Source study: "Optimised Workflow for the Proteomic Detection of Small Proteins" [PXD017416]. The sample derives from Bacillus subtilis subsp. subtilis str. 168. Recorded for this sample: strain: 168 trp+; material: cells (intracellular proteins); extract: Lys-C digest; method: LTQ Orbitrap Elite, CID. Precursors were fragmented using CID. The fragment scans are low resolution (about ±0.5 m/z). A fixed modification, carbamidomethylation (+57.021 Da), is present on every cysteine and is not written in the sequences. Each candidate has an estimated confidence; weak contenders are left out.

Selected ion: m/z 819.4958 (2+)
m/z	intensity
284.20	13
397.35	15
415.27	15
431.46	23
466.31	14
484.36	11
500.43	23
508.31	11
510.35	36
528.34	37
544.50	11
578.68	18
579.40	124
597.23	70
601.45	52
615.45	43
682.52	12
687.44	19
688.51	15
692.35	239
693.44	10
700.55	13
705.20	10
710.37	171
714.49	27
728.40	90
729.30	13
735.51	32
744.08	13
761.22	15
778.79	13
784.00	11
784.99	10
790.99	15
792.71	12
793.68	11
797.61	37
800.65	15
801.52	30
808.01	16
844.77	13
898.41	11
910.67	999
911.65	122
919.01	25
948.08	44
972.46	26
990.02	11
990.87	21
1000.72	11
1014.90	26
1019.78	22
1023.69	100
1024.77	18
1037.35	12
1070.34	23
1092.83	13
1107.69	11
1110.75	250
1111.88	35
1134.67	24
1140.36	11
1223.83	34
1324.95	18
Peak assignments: y(10) (910.67), y(12) (1110.75), b(7)-H2O (710.37), y(10) isotope (911.65), y(11) (1023.69), b(7) (728.40), y(7) (601.45), b(6) (615.45), a(8) (797.61), b(5) (528.34), b(5)-H2O (510.35), y(12) isotope (1111.88), y(13) (1223.83), y(8) (714.49), a(5) (500.43), y(5) (431.46), b(10)-H2O (1019.78), y(11) isotope (1024.77), b(7) isotope (729.30)
Candidates:
1. IAETLSIPVIGIGAGVK - 99%
Elemental formula: C75H132N18O22; Error: +0.4 ppm; Matched intensity: 66%; Bonds covered: 7 of 16; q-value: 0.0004; Source protein: 3-methyl-2-oxobutanoate hydroxymethyltransferase (panB, P52996); Residues: 191-207; Protein's organism: Bacillus subtilis; Stretches of unproven order: I1-T4, P8-V9, G11-I12, G13-K17